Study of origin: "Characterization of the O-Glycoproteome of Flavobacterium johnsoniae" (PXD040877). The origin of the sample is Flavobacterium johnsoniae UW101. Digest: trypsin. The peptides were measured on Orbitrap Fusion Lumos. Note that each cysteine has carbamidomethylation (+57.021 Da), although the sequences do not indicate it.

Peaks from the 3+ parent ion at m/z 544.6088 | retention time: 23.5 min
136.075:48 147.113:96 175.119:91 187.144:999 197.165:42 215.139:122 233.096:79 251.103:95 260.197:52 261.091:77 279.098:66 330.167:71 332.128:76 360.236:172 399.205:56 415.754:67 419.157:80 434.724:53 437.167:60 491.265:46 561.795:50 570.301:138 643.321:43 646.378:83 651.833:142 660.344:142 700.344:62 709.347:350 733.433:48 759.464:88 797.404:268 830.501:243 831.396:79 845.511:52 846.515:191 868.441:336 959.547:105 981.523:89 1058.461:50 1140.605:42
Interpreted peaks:
- immonium Y, 136.08
- y(1)+, 175.12
- a(2)+, 187.14
- b(2)+, 215.14
- internal DY-CO, 251.10
- internal DY, 279.10
- b(3)+, 330.17
- y(3)+, 360.24
- y(7)++, 399.21
- y(8)++, 434.72
- internal DYGT, 437.17
- y(9)++, 491.27
- y(11)++, 570.30
- y(6)-NH3+, 643.32
- y(12)++, 651.83
- y(6)+, 660.34
- y(13)-H2O++, 700.34
- y(13)++, 709.35
- y(7)+, 797.40
- y(8)+, 868.44
- y(9)+, 981.52
Candidates:
1) TIDYGTIAHNADGKR [99%]
Mods: none
Calculated mass: 1630.8063 Da
Precursor error: -1.1 ppm
Intensity explained: 68%
From protein: DUF1573 domain-containing protein (Fjoh_1722, A5FJ62)
Peptide ends: one end was not made by the enzyme
Order not shown by the fragments: T1-I2, G5-T6, N10-D12, G13-K14